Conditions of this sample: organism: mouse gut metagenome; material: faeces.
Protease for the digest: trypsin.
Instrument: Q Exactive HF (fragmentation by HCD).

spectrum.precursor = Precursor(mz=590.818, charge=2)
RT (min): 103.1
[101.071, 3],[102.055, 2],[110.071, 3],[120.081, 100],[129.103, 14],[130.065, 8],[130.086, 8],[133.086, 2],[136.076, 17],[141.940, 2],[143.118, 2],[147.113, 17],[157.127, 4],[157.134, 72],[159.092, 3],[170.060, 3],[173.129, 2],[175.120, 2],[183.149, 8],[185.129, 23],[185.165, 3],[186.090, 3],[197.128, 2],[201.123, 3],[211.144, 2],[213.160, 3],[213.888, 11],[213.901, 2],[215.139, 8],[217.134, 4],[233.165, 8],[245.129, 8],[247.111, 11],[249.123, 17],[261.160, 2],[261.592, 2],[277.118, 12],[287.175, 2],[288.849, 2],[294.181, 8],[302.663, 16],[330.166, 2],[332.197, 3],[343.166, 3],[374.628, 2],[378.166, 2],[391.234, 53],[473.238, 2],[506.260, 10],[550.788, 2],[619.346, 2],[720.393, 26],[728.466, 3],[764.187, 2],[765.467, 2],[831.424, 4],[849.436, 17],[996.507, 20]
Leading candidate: ALFETLDPFK
Confidence in the match: secure
Elemental formula: C57H85N11O16; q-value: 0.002; Order taken from the database: A1-L2
Assignments:
[101.071, 3] = unknown,[102.055, 2] = immonium E,[110.071, 3] = unknown,[120.081, 100] = immonium F,[129.103, 14] = y1-H2O,[130.065, 8] = unknown,[130.086, 8] = y1-NH3,[133.086, 2] = unknown,[136.076, 17] = unknown,[141.940, 2] = unknown,[143.118, 2] = unknown,[147.113, 17] = y1,[157.127, 4] = unknown,[157.134, 72] = a2,[159.092, 3] = unknown,[170.060, 3] = unknown,[173.129, 2] = unknown,[175.120, 2] = unknown,[183.149, 8] = unknown,[185.129, 23] = b2,[185.165, 3] = unknown,[186.090, 3] = unknown,[197.128, 2] = internal-TL-H2O,[201.123, 3] = unknown,[211.144, 2] = unknown,[213.160, 3] = unknown,[213.888, 11] = unknown,[213.901, 2] = unknown,[215.139, 8] = internal-TL,[217.134, 4] = internal-PF-CO,[233.165, 8] = internal-LF-CO,[245.129, 8] = internal-PF,[247.111, 11] = unknown,[249.123, 17] = internal-FE-CO,[261.160, 2] = internal-LF,[261.592, 2] = unknown,[277.118, 12] = internal-FE,[287.175, 2] = unknown,[288.849, 2] = unknown,[294.181, 8] = y2,[302.663, 16] = unknown,[330.166, 2] = internal-TLD,[332.197, 3] = b3,[343.166, 3] = unknown,[374.628, 2] = unknown,[378.166, 2] = internal-FET,[391.234, 53] = y3,[473.238, 2] = internal-LDPF,[506.260, 10] = y4,[550.788, 2] = unknown,[619.346, 2] = y5,[720.393, 26] = y6,[728.466, 3] = unknown,[764.187, 2] = unknown,[765.467, 2] = unknown,[831.424, 4] = y7-H2O,[849.436, 17] = y7,[996.507, 20] = y8